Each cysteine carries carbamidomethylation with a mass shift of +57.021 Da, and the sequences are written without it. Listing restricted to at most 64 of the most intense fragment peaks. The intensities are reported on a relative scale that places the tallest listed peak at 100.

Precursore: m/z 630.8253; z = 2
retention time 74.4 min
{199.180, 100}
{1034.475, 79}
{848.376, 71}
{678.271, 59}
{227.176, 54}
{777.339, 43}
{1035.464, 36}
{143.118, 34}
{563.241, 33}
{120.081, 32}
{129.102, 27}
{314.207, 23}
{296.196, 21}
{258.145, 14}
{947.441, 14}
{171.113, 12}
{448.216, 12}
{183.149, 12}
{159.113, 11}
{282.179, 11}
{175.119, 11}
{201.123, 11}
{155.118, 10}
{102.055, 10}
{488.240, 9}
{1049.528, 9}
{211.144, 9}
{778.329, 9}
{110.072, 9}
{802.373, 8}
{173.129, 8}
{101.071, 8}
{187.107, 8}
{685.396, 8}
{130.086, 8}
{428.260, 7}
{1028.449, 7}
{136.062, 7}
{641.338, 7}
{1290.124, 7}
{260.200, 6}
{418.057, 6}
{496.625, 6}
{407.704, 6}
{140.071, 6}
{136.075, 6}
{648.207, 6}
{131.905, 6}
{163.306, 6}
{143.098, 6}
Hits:
  ILSVAVN(+0.98)DEGSR [0.99]
Calculated monoisotopic mass: 1259.6357 Da
Error: +0.2 ppm
From protein: Cell migration-inducing and hyaluronan-binding protein (CEMIP, Q8WUJ3)
Position in protein: 231-242
Protein's organism: Homo sapiens
Observed mass: 1259.636 Da
Order not fixed by the main ion series: E9-S11
Interpreted peaks:
{199.180, 100} (a(2))
{1034.475, 79} (y(10))
{848.376, 71} (y(8))
{678.271, 59} (y(6))
{227.176, 54} (b(2))
{777.339, 43} (y(7))
{1035.464, 36} (unassigned)
{143.118, 34} (internal VA-CO)
{563.241, 33} (y(5))
{120.081, 32} (unassigned)
{129.102, 27} (unassigned)
{314.207, 23} (b(3))
{296.196, 21} (b(3)-H2O)
{258.145, 14} (internal SVA)
{947.441, 14} (y(9))
{171.113, 12} (internal VA)
{448.216, 12} (y(4))
{183.149, 12} (unassigned)
{159.113, 11} (internal SV-CO)
{282.179, 11} (unassigned)
{175.119, 11} (y(1))
{201.123, 11} (internal LS)
{155.118, 10} (unassigned)
{102.055, 10} (imm E)
{488.240, 9} (unassigned)
{1049.528, 9} (unassigned)
{211.144, 9} (unassigned)
{778.329, 9} (unassigned)
{110.072, 9} (unassigned)
{802.373, 8} (unassigned)
{173.129, 8} (internal LS-CO)
{101.071, 8} (unassigned)
{187.107, 8} (internal SV)
{685.396, 8} (unassigned)
{130.086, 8} (unassigned)
{428.260, 7} (unassigned)
{1028.449, 7} (unassigned)
{136.062, 7} (unassigned)
{641.338, 7} (unassigned)
{1290.124, 7} (unassigned)
{260.200, 6} (unassigned)
{418.057, 6} (unassigned)
{496.625, 6} (unassigned)
{407.704, 6} (unassigned)
{140.071, 6} (unassigned)
{136.075, 6} (unassigned)
{648.207, 6} (unassigned)
{131.905, 6} (unassigned)
{163.306, 6} (unassigned)
{143.098, 6} (unassigned)

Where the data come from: Species of origin: Homo sapiens. Sample details: strain: SKOV3; material: exosomes from cell culture; health: epithelial ovarian cancer; method: Q Exactive LC-MS/MS. Enzymatic digestion was performed using trypsin. Frag. method: HCD.